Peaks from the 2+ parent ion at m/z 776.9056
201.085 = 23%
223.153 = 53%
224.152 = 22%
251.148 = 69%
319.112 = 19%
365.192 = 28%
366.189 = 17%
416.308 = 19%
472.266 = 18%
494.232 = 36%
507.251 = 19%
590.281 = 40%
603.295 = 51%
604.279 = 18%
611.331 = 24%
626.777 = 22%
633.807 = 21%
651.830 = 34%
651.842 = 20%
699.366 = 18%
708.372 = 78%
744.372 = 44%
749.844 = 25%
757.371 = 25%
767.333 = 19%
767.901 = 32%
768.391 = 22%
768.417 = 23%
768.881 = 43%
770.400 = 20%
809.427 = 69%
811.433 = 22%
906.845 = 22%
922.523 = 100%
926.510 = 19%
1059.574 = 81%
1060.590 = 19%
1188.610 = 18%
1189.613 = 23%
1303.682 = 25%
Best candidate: HLNEHLYNMIIR 0.99
Theoretical neutral mass: 1551.7980 Da; Explained intensity: 46%; Backbone bonds with an ion: 5 of 11; Protein: Calpain small subunit 1 (CAPNS1, P04632); Neutral mass: 1551.797 Da
Assignments: 223.153 is a2 | 251.148 is b2 | 365.192 is b3 | 494.232 is b4 | 651.830 is y10 2+ | 699.366 is y11-H2O 2+ | 708.372 is y11 2+ | 744.372 is b6 | 767.901 is precursor-H2O 2+ | 768.391 is precursor-NH3 2+ | 809.427 is y6 | 1059.574 is y8 | 1188.610 is y9 | 1189.613 is y9 iso1

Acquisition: The sample was taken from Homo sapiens. Experimental condition: material: esophagogastric junction tissue. Proteins were cut into peptides with trypsin. MS/MS acquired on autoflex.